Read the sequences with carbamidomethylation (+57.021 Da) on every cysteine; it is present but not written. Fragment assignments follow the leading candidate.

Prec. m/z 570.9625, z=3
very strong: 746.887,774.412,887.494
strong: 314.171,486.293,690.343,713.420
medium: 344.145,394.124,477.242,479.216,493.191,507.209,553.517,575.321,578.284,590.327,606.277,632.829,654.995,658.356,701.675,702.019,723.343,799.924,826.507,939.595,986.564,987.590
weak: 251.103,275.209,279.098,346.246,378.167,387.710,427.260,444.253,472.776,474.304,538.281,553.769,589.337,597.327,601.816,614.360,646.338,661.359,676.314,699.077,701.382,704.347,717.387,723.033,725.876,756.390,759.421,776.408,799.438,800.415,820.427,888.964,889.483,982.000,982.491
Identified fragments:
275.209	y2 +KK
346.246	y3 +A
474.304	y4 +Q
589.337	y5 +D
717.387	y6 +Q
774.412	y7 +G
387.710	y7 2+
887.494	y8 +I
444.253	y8 2+
986.564	y9 +V
575.321	y10 2+ +Y
632.829	y11 2+ +D
690.343	y12 2+ +D
746.887	y13 2+ +L
820.427	y14 2+ +F
756.390	y7-H2O
251.103	int DY-CO
279.098	int DY
344.145	int LDD
378.167	int DYV
394.124	int DDY
493.191	int DDYV
507.209	int LDDY
Interpretation: AFLDDYVIGQDQAKK [very strong]
Elemental formula: C77H119N19O25
Theoretical neutral mass: 1709.8625 Da
Error: +1.9 ppm
Backbone bonds with an ion: 13 of 14
Protein match: ATP-dependent Clp protease ATP-binding subunit ClpX (clpX, Q1D541)
Protein positions: 67-81

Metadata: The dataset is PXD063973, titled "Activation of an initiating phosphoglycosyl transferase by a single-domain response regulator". Material from Myxococcus xanthus DK 1622 was analysed. The sample: strain: DK1622 background; material: cells. The protein sample was treated with trypsin for digestion. MS instrument: Orbitrap Exploris 480 | fragmentation: HCD.